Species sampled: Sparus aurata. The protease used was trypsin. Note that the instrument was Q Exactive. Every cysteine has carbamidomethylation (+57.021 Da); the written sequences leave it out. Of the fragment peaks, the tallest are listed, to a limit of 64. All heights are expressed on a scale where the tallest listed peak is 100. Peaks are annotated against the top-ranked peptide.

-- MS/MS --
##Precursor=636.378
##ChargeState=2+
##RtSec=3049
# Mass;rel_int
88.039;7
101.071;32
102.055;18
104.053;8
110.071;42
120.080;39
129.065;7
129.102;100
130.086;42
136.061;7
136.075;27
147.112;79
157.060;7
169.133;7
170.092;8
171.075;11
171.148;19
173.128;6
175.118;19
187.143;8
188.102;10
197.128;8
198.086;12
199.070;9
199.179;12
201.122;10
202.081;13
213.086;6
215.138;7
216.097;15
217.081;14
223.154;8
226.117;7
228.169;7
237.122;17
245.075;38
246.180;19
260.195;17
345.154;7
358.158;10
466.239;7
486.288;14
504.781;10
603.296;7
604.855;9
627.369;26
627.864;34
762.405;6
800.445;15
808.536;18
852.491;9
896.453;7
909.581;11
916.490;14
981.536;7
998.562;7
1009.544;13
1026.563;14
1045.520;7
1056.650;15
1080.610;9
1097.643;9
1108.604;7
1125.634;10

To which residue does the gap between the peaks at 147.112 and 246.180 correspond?
The gap comes to 99.068. The residue that fits is valine (V), residue mass 99.068.

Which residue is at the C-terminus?
K (lysine).

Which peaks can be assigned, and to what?
147.112 [y1 +K], 246.180 [y2 +V], 808.536 [y7], 909.581 [y8 +T], 1056.650 [y9 +F], 216.097 [b2 +QS], 1026.563 [b9], 1125.634 [b10 +V], 129.102 [y1-18], 130.086 [y1-17], 228.169 [y2-18], 198.086 [b2-18], 199.070 [b2-17], 345.154 [b3-18], 896.453 [b8-17], 1009.544 [b9-17], 504.781 [b9-18^2], 1108.604 [b10-17], 101.071 [a1], 188.102 [a2], 1097.643 [a10], 627.369 [prec-18^2], 627.864 [prec-17^2], 169.133 [internal PV-28], 197.128 [internal PV], 120.080 [immonium F]

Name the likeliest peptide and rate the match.
QSFTPRPVLVK
Confidence: firm, 99%
Could also be: none

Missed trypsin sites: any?
Zero.

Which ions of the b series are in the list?
b2, b9 and b10.

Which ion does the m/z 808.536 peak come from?
m/z 808.536 = y7; the last 7 residues (PRPVLVK), charge 1+.